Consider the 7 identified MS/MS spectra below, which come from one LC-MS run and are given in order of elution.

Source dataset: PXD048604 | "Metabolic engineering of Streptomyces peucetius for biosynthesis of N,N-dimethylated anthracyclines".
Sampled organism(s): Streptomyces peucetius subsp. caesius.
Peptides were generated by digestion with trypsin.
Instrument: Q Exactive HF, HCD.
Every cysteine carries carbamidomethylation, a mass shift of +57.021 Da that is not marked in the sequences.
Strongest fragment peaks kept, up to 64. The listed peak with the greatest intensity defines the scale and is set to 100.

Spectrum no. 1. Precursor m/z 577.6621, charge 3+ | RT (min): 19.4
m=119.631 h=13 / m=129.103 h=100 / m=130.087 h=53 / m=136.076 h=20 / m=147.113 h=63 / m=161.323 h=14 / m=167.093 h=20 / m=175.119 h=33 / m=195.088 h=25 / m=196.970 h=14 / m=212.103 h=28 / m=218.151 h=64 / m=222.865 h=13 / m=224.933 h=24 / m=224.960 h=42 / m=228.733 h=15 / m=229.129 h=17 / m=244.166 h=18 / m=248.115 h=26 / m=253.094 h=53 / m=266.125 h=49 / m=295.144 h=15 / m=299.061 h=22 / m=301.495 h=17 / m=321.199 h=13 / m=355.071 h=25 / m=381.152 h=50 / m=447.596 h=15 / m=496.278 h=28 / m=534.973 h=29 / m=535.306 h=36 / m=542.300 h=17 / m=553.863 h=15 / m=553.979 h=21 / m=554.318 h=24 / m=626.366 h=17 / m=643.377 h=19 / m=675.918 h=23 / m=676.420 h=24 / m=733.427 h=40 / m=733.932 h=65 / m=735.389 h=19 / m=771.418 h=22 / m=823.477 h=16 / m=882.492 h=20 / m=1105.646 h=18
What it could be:
1. AGHDVVRPQKPNTIAK [90%]
Share of listed intensity explained: 54% | Source protein: Threonine synthase (thrC, A0ABY6I7D7) | Position in protein: 312-327 | Measured neutral mass: 1729.964 Da
Peak identities:
m=119.631 h=13 ? / m=129.103 h=100 y1-H2O / m=130.087 h=53 y1-NH3 / m=136.076 h=20 ? / m=147.113 h=63 y1 / m=161.323 h=14 ? / m=167.093 h=20 ? / m=175.119 h=33 ? / m=195.088 h=25 ? / m=196.970 h=14 ? / m=212.103 h=28 ? / m=218.151 h=64 y2 / m=222.865 h=13 ? / m=224.933 h=24 ? / m=224.960 h=42 ? / m=228.733 h=15 ? / m=229.129 h=17 ? / m=244.166 h=18 ? / m=248.115 h=26 b3-H2O / m=253.094 h=53 ? / m=266.125 h=49 b3 / m=295.144 h=15 ? / m=299.061 h=22 ? / m=301.495 h=17 ? / m=321.199 h=13 ? / m=355.071 h=25 ? / m=381.152 h=50 b4 / m=447.596 h=15 ? / m=496.278 h=28 ? / m=534.973 h=29 y14(3+) / m=535.306 h=36 y14(3+)+i / m=542.300 h=17 ? / m=553.863 h=15 ? / m=553.979 h=21 y15(3+) / m=554.318 h=24 y15(3+)+i / m=626.366 h=17 ? / m=643.377 h=19 y6 / m=675.918 h=23 y12(2+) / m=676.420 h=24 y12(2+)+i / m=733.427 h=40 y13(2+) / m=733.932 h=65 y13(2+)+i / m=735.389 h=19 b7 / m=771.418 h=22 ? / m=823.477 h=16 ? / m=882.492 h=20 ? / m=1105.646 h=18 ?

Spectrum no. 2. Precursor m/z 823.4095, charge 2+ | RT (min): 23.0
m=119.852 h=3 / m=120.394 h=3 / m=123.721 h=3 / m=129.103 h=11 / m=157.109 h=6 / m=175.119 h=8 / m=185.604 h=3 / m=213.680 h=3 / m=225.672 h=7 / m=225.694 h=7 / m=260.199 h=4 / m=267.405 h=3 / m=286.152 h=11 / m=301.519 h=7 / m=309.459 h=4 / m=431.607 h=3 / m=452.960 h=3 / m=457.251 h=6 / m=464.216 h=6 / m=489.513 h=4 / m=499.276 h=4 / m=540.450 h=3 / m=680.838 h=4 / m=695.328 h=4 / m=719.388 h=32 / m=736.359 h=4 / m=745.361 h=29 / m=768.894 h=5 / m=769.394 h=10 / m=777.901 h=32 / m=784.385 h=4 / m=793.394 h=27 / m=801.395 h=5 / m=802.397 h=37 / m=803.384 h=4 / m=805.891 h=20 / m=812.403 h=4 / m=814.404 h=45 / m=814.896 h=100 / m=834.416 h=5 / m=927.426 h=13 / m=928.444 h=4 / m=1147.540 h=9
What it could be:
1. REGRPSEDAVLTCR [90%]
Share of listed intensity explained: 55% | Measured neutral mass: 1644.804 Da
Peak identities:
m=119.852 h=3 ? / m=120.394 h=3 ? / m=123.721 h=3 ? / m=129.103 h=11 ? / m=157.109 h=6 y1-H2O / m=175.119 h=8 y1 / m=185.604 h=3 ? / m=213.680 h=3 ? / m=225.672 h=7 ? / m=225.694 h=7 ? / m=260.199 h=4 ? / m=267.405 h=3 ? / m=286.152 h=11 b2 / m=301.519 h=7 ? / m=309.459 h=4 ? / m=431.607 h=3 ? / m=452.960 h=3 ? / m=457.251 h=6 ? / m=464.216 h=6 b8(2+) / m=489.513 h=4 ? / m=499.276 h=4 b4 / m=540.450 h=3 ? / m=680.838 h=4 y12(2+) / m=695.328 h=4 ? / m=719.388 h=32 y6 / m=736.359 h=4 b13(2+) / m=745.361 h=29 y13(2+) / m=768.894 h=5 ? / m=769.394 h=10 ? / m=777.901 h=32 ? / m=784.385 h=4 ? / m=793.394 h=27 ? / m=801.395 h=5 ? / m=802.397 h=37 ? / m=803.384 h=4 ? / m=805.891 h=20 ? / m=812.403 h=4 b7 / m=814.404 h=45 parent-H2O(2+) / m=814.896 h=100 parent-NH3(2+) / m=834.416 h=5 y7 / m=927.426 h=13 b8 / m=928.444 h=4 ? / m=1147.540 h=9 y10

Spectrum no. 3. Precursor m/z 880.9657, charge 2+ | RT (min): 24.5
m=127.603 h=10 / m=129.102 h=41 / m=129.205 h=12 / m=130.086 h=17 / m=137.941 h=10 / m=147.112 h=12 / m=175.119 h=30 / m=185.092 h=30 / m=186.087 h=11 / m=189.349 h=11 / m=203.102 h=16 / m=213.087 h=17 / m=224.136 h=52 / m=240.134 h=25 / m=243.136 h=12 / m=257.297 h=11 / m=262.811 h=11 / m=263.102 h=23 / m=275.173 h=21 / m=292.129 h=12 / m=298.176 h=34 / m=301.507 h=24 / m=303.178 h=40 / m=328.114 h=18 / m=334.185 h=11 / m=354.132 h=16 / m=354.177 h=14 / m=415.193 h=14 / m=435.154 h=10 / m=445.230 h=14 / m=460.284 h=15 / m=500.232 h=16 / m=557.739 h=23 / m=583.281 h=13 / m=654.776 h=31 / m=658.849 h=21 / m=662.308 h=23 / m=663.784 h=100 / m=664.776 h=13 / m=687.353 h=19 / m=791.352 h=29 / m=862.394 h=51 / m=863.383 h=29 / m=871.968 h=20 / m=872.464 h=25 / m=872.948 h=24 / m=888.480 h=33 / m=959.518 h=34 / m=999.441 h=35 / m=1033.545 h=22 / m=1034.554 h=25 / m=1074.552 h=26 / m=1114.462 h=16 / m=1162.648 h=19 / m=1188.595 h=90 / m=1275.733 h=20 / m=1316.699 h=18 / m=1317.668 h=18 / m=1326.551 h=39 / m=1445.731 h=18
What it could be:
1. TTLEKNDATAQQTLAR [99%]
Share of listed intensity explained: 26% | Measured neutral mass: 1759.917 Da
Peak identities:
m=127.603 h=10 ? / m=129.102 h=41 ? / m=129.205 h=12 ? / m=130.086 h=17 ? / m=137.941 h=10 ? / m=147.112 h=12 ? / m=175.119 h=30 y1 / m=185.092 h=30 b2-H2O / m=186.087 h=11 ? / m=189.349 h=11 ? / m=203.102 h=16 b2 / m=213.087 h=17 ? / m=224.136 h=52 ? / m=240.134 h=25 ? / m=243.136 h=12 ? / m=257.297 h=11 ? / m=262.811 h=11 ? / m=263.102 h=23 ? / m=275.173 h=21 ? / m=292.129 h=12 ? / m=298.176 h=34 b3-H2O / m=301.507 h=24 ? / m=303.178 h=40 ? / m=328.114 h=18 ? / m=334.185 h=11 ? / m=354.132 h=16 ? / m=354.177 h=14 ? / m=415.193 h=14 ? / m=435.154 h=10 ? / m=445.230 h=14 b4 / m=460.284 h=15 y4 / m=500.232 h=16 ? / m=557.739 h=23 ? / m=583.281 h=13 ? / m=654.776 h=31 ? / m=658.849 h=21 y12(2+) / m=662.308 h=23 ? / m=663.784 h=100 ? / m=664.776 h=13 ? / m=687.353 h=19 ? / m=791.352 h=29 ? / m=862.394 h=51 ? / m=863.383 h=29 ? / m=871.968 h=20 ? / m=872.464 h=25 ? / m=872.948 h=24 ? / m=888.480 h=33 y8 / m=959.518 h=34 y9 / m=999.441 h=35 ? / m=1033.545 h=22 ? / m=1034.554 h=25 ? / m=1074.552 h=26 y10 / m=1114.462 h=16 ? / m=1162.648 h=19 ? / m=1188.595 h=90 y11 / m=1275.733 h=20 ? / m=1316.699 h=18 y12 / m=1317.668 h=18 ? / m=1326.551 h=39 ? / m=1445.731 h=18 y13

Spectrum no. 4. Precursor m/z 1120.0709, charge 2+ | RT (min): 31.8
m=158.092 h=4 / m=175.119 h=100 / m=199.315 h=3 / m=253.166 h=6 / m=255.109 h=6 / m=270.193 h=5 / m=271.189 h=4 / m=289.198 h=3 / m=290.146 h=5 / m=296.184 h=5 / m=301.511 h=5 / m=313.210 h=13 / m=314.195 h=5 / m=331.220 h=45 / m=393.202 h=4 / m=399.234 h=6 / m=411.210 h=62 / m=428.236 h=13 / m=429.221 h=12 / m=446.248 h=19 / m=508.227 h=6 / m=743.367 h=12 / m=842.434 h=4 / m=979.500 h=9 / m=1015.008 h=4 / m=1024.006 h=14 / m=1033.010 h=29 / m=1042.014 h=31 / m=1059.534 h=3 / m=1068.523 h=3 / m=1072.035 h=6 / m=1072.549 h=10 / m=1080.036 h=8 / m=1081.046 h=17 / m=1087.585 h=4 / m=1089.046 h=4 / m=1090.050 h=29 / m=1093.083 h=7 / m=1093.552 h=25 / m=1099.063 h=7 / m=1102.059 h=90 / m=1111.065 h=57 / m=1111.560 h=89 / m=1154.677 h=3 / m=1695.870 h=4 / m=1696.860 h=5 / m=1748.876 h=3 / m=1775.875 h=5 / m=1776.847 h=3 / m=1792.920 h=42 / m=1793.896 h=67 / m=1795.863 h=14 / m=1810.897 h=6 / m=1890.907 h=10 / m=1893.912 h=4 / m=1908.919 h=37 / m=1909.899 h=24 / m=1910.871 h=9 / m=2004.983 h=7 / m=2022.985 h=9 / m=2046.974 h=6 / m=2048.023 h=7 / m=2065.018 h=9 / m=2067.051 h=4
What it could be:
1. LRESGAEVHPVTLTGMDDRR [90%]
Share of listed intensity explained: 54% | Measured neutral mass: 2238.127 Da
Peak identities:
m=158.092 h=4 y1-NH3 / m=175.119 h=100 y1 / m=199.315 h=3 ? / m=253.166 h=6 b2-NH3 / m=255.109 h=6 ? / m=270.193 h=5 b2 / m=271.189 h=4 ? / m=289.198 h=3 ? / m=290.146 h=5 ? / m=296.184 h=5 ? / m=301.511 h=5 ? / m=313.210 h=13 y2-H2O / m=314.195 h=5 y2-NH3 / m=331.220 h=45 y2 / m=393.202 h=4 ? / m=399.234 h=6 b3 / m=411.210 h=62 ? / m=428.236 h=13 y3-H2O / m=429.221 h=12 y3-NH3 / m=446.248 h=19 y3 / m=508.227 h=6 ? / m=743.367 h=12 b7 / m=842.434 h=4 b8 / m=979.500 h=9 b9 / m=1015.008 h=4 ? / m=1024.006 h=14 b19-H2O(2+) / m=1033.010 h=29 b19(2+) / m=1042.014 h=31 ? / m=1059.534 h=3 b10-NH3 / m=1068.523 h=3 ? / m=1072.035 h=6 ? / m=1072.549 h=10 ? / m=1080.036 h=8 ? / m=1081.046 h=17 ? / m=1087.585 h=4 ? / m=1089.046 h=4 ? / m=1090.050 h=29 ? / m=1093.083 h=7 ? / m=1093.552 h=25 ? / m=1099.063 h=7 ? / m=1102.059 h=90 ? / m=1111.065 h=57 parent-H2O(2+) / m=1111.560 h=89 parent-NH3(2+) / m=1154.677 h=3 ? / m=1695.870 h=4 ? / m=1696.860 h=5 y15 / m=1748.876 h=3 ? / m=1775.875 h=5 b17-H2O / m=1776.847 h=3 b17-NH3 / m=1792.920 h=42 ? / m=1793.896 h=67 b17 / m=1795.863 h=14 ? / m=1810.897 h=6 ? / m=1890.907 h=10 b18-H2O / m=1893.912 h=4 ? / m=1908.919 h=37 b18 / m=1909.899 h=24 ? / m=1910.871 h=9 ? / m=2004.983 h=7 ? / m=2022.985 h=9 ? / m=2046.974 h=6 ? / m=2048.023 h=7 ? / m=2065.018 h=9 b19 / m=2067.051 h=4 ?

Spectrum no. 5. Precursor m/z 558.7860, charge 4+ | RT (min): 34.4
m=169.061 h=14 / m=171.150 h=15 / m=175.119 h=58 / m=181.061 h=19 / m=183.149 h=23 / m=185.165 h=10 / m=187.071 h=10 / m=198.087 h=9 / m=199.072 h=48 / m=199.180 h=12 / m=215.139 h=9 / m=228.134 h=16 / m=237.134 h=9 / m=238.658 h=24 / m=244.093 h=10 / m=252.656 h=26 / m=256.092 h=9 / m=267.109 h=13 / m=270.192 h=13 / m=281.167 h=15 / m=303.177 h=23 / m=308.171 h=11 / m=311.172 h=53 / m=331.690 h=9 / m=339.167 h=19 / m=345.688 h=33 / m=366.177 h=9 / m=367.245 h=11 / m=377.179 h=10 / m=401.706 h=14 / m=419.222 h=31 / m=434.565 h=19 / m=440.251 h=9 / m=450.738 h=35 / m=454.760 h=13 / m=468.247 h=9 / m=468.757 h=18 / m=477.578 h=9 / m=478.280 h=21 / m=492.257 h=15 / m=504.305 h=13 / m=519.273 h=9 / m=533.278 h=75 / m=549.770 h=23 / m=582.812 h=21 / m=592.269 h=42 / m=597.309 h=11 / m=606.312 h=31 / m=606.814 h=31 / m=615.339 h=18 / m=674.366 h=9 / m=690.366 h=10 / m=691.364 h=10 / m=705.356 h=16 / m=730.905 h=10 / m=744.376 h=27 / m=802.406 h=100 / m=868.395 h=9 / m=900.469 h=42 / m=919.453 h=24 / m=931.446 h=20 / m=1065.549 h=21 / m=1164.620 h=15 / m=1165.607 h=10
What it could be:
1. RLPHGEFVEVHEPLSQSDR [99%]
Share of listed intensity explained: 48% | Measured neutral mass: 2231.115 Da
Peak identities:
m=169.061 h=14 internal GE-H2O / m=171.150 h=15 ? / m=175.119 h=58 y1 / m=181.061 h=19 ? / m=183.149 h=23 ? / m=185.165 h=10 ? / m=187.071 h=10 internal GE / m=198.087 h=9 ? / m=199.072 h=48 ? / m=199.180 h=12 ? / m=215.139 h=9 ? / m=228.134 h=16 ? / m=237.134 h=9 internal VH / m=238.658 h=24 ? / m=244.093 h=10 ? / m=252.656 h=26 b4(2+) / m=256.092 h=9 ? / m=267.109 h=13 internal HE / m=270.192 h=13 b2 / m=281.167 h=15 b5(2+) / m=303.177 h=23 ? / m=308.171 h=11 ? / m=311.172 h=53 ? / m=331.690 h=9 ? / m=339.167 h=19 ? / m=345.688 h=33 b6(2+) / m=366.177 h=9 internal EVH / m=367.245 h=11 b3 / m=377.179 h=10 y3 / m=401.706 h=14 y7(2+) / m=419.222 h=31 b7(2+) / m=434.565 h=19 b11(3+) / m=440.251 h=9 ? / m=450.738 h=35 ? / m=454.760 h=13 ? / m=468.247 h=9 ? / m=468.757 h=18 b8(2+) / m=477.578 h=9 b12(3+) / m=478.280 h=21 ? / m=492.257 h=15 ? / m=504.305 h=13 b4 / m=519.273 h=9 ? / m=533.278 h=75 b9(2+) / m=549.770 h=23 ? / m=582.812 h=21 b10(2+) / m=592.269 h=42 y5 / m=597.309 h=11 ? / m=606.312 h=31 ? / m=606.814 h=31 ? / m=615.339 h=18 ? / m=674.366 h=9 ? / m=690.366 h=10 b6 / m=691.364 h=10 ? / m=705.356 h=16 y6 / m=730.905 h=10 ? / m=744.376 h=27 ? / m=802.406 h=100 y7 / m=868.395 h=9 ? / m=900.469 h=42 ? / m=919.453 h=24 ? / m=931.446 h=20 y8 / m=1065.549 h=21 b9 / m=1164.620 h=15 b10 / m=1165.607 h=10 ?

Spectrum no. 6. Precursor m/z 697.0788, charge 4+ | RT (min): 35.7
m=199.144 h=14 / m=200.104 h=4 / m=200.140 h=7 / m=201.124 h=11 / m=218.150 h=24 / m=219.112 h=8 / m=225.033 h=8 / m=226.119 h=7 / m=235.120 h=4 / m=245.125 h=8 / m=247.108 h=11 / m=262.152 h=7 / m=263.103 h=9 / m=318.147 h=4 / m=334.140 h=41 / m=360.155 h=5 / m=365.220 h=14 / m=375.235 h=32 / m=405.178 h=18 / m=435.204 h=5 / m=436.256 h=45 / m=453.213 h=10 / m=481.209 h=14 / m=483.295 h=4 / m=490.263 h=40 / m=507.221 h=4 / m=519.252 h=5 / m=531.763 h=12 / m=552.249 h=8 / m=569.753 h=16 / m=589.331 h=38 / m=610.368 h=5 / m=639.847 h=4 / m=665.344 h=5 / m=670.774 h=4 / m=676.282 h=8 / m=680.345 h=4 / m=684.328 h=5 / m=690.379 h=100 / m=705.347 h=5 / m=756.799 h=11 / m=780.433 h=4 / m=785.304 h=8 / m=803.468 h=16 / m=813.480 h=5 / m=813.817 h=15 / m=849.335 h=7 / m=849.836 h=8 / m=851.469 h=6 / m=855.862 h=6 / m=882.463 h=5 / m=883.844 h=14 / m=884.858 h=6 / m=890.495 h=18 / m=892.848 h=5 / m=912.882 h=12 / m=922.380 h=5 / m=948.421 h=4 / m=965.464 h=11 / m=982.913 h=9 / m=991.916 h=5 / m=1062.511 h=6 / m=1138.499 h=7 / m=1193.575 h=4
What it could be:
1. VVPSDREVSHDDSDGDGGASITVDLSR [90%]
Share of listed intensity explained: 45% | Measured neutral mass: 2784.286 Da
Peak identities:
m=199.144 h=14 b2 / m=200.104 h=4 ? / m=200.140 h=7 ? / m=201.124 h=11 internal SI / m=218.150 h=24 ? / m=219.112 h=8 ? / m=225.033 h=8 ? / m=226.119 h=7 ? / m=235.120 h=4 ? / m=245.125 h=8 y2-NH3 / m=247.108 h=11 ? / m=262.152 h=7 y2 / m=263.103 h=9 ? / m=318.147 h=4 ? / m=334.140 h=41 ? / m=360.155 h=5 ? / m=365.220 h=14 b4-H2O / m=375.235 h=32 y3 / m=405.178 h=18 ? / m=435.204 h=5 ? / m=436.256 h=45 ? / m=453.213 h=10 internal EVSH / m=481.209 h=14 ? / m=483.295 h=4 ? / m=490.263 h=40 y4 / m=507.221 h=4 ? / m=519.252 h=5 ? / m=531.763 h=12 ? / m=552.249 h=8 ? / m=569.753 h=16 ? / m=589.331 h=38 y5 / m=610.368 h=5 ? / m=639.847 h=4 ? / m=665.344 h=5 ? / m=670.774 h=4 ? / m=676.282 h=8 ? / m=680.345 h=4 ? / m=684.328 h=5 internal PSDREV / m=690.379 h=100 y6 / m=705.347 h=5 ? / m=756.799 h=11 ? / m=780.433 h=4 ? / m=785.304 h=8 ? / m=803.468 h=16 y7 / m=813.480 h=5 ? / m=813.817 h=15 ? / m=849.335 h=7 ? / m=849.836 h=8 ? / m=851.469 h=6 ? / m=855.862 h=6 b16(2+) / m=882.463 h=5 b8 / m=883.844 h=14 ? / m=884.858 h=6 ? / m=890.495 h=18 y8 / m=892.848 h=5 ? / m=912.882 h=12 b18(2+) / m=922.380 h=5 ? / m=948.421 h=4 ? / m=965.464 h=11 ? / m=982.913 h=9 b20-H2O(2+) / m=991.916 h=5 b20(2+) / m=1062.511 h=6 ? / m=1138.499 h=7 ? / m=1193.575 h=4 ?

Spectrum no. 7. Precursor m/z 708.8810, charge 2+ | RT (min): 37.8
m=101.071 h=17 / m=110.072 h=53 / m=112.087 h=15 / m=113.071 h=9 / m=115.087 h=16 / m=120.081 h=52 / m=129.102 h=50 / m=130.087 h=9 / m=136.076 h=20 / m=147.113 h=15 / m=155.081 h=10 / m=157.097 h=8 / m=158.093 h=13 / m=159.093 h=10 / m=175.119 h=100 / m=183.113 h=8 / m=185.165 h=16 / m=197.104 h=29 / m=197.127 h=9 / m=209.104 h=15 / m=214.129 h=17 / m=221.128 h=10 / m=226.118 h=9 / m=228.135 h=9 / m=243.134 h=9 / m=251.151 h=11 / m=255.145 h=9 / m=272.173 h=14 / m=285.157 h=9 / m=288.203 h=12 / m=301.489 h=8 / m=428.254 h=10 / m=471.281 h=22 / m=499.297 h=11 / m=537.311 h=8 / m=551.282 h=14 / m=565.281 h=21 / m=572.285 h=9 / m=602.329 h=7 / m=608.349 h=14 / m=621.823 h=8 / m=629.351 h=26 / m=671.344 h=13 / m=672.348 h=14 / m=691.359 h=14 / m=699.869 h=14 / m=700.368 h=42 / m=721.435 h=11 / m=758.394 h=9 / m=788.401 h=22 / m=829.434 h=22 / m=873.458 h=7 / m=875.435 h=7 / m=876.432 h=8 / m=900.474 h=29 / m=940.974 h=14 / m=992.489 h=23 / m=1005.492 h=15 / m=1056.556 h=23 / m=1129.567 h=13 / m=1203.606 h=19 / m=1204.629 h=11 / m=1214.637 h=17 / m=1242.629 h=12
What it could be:
1. GRFGVAAEFGHIR [99%]
Share of listed intensity explained: 62% | Source protein: Glucokinase (OGH68_09320, A0ABY6I3V7) | Position in protein: 147-159 | Measured neutral mass: 1415.747 Da
Peak identities:
m=101.071 h=17 ? / m=110.072 h=53 H immonium / m=112.087 h=15 R-NH3 immonium / m=113.071 h=9 ? / m=115.087 h=16 ? / m=120.081 h=52 F immonium / m=129.102 h=50 internal GV-CO / m=130.087 h=9 ? / m=136.076 h=20 ? / m=147.113 h=15 ? / m=155.081 h=10 ? / m=157.097 h=8 internal GV / m=158.093 h=13 y1-NH3 / m=159.093 h=10 ? / m=175.119 h=100 y1 / m=183.113 h=8 ? / m=185.165 h=16 ? / m=197.104 h=29 b2-NH3 / m=197.127 h=9 ? / m=209.104 h=15 ? / m=214.129 h=17 b2 / m=221.128 h=10 ? / m=226.118 h=9 ? / m=228.135 h=9 internal GVA / m=243.134 h=9 ? / m=251.151 h=11 internal HI / m=255.145 h=9 ? / m=272.173 h=14 ? / m=285.157 h=9 ? / m=288.203 h=12 y2 / m=301.489 h=8 ? / m=428.254 h=10 ? / m=471.281 h=22 ? / m=499.297 h=11 ? / m=537.311 h=8 ? / m=551.282 h=14 ? / m=565.281 h=21 b11(2+) / m=572.285 h=9 ? / m=602.329 h=7 y11(2+) / m=608.349 h=14 ? / m=621.823 h=8 b12(2+) / m=629.351 h=26 y5 / m=671.344 h=13 ? / m=672.348 h=14 ? / m=691.359 h=14 ? / m=699.869 h=14 parent-H2O(2+) / m=700.368 h=42 parent-NH3(2+) / m=721.435 h=11 ? / m=758.394 h=9 y6 / m=788.401 h=22 b8 / m=829.434 h=22 y7 / m=873.458 h=7 ? / m=875.435 h=7 ? / m=876.432 h=8 ? / m=900.474 h=29 y8 / m=940.974 h=14 ? / m=992.489 h=23 b10 / m=1005.492 h=15 ? / m=1056.556 h=23 y10 / m=1129.567 h=13 b11 / m=1203.606 h=19 y11 / m=1204.629 h=11 ? / m=1214.637 h=17 a12 / m=1242.629 h=12 b12